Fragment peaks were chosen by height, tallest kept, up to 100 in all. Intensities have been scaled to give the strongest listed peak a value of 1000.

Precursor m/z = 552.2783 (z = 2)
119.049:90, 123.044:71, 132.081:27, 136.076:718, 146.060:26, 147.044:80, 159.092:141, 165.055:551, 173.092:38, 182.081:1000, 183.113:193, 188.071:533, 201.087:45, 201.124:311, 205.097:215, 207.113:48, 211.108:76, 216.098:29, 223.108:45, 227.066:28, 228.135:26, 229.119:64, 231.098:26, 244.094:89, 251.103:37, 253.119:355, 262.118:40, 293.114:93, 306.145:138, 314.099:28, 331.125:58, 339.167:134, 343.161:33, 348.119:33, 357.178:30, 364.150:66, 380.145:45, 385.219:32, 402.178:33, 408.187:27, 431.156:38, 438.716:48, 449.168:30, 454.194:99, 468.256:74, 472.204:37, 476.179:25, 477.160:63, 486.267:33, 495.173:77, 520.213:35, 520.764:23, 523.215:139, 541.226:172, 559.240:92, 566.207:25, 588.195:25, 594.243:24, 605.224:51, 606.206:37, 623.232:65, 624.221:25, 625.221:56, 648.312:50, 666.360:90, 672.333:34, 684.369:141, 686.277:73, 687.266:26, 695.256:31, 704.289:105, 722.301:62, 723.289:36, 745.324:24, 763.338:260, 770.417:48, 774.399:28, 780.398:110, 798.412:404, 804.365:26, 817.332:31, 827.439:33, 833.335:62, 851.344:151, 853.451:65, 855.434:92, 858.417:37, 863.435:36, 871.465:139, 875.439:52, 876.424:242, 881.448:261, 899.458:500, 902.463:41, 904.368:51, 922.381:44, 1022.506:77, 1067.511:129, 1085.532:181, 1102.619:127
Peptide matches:
1. EVRTPTNTW, secure
Chemical formula: C48H74N14O16; Mass error: +1.2 ppm; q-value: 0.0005; From protein: Protein bicaudal C homolog 1 (BICC1, Q9H694); Residues: 750-758
Peak annotations: 159.09 [immonium W] | 201.12 [a(2)] | 205.10 [y(1)] | 211.11 [b(2)-H2O] | 229.12 [b(2)] | 306.15 [y(2)] | 385.22 [b(3)] | 402.18 [y(3)-H2O] | 468.26 [b(4)-H2O] | 486.27 [b(4)] | 666.36 [b(6)-H2O] | 684.37 [b(6)] | 770.42 [a(7)] | 780.40 [b(7)-H2O] | 798.41 [b(7)] | 858.42 [y(7)-NH3] | 871.47 [a(8)] | 875.44 [y(7)] | 881.45 [b(8)-H2O] | 899.46 [b(8)]
Looks chimeric with: EVQDSYEAY (2+, m/z 552.23): 182.08 [y(1)] | 253.12 [y(2)] | 357.18 [b(3)] | 472.20 [b(4)] | 559.24 [b(5)] | 722.30 [b(6)] | 851.34 [b(7)] | 922.38 [b(8)]

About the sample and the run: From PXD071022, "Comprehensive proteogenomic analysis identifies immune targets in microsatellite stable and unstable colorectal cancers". The sample originates from Homo sapiens. Conditions of this sample: material: primary tumor tissue (large intestine); clinical group: colorectal adenocarcinoma; extract: HLA class I peptides (W6/32 immunoprecipitation). Sample preparation did not include digestion with a protease. Source instrument: Orbitrap Ascend.